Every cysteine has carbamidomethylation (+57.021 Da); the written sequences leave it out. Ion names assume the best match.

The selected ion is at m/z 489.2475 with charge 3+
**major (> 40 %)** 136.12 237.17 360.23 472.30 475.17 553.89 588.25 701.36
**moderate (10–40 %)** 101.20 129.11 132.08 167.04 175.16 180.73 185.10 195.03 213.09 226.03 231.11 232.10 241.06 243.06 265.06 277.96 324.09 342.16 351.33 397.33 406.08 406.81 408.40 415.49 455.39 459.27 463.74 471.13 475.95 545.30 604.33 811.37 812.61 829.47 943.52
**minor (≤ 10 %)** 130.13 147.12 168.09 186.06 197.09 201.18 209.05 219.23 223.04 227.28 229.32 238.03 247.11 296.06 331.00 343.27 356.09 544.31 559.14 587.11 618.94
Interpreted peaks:
175.16 y1+
232.10 y2+
360.23 y3+
475.17 y4+
588.25 y5+
701.36 y6+
351.33 y6++
829.47 y7+
415.49 y7++
943.52 y8+
472.30 y8++
604.33 y10++
241.06 b2-H2O+
231.11 a2+
180.73 y3++ or b3++
553.89 y9++ or b9++
136.12 imm. Y
Peptide: EETYNQLLDKGR - 99%
Modified residues: none
Elemental formula: C62H100N18O23
Precursor mass error: -0.1 ppm
Bonds covered: 9 of 11
Measured neutral mass: 1464.721 Da

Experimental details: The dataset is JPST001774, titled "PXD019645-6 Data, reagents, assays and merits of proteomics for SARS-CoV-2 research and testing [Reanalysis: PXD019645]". The data also support Vero E6 genome annotation and spectral libraries for DIA and PRM assays of viral proteins. Cell line lysates digested to peptides, analysed on an Orbitrap Fusion Lumos; includes stable isotope labelled and PRM assays; these runs are reprocessed search results. The digesting enzyme was trypsin. Acquisition was done on Orbitrap Fusion Lumos. Fragments were measured at unit resolution, so match them within 0.5 m/z.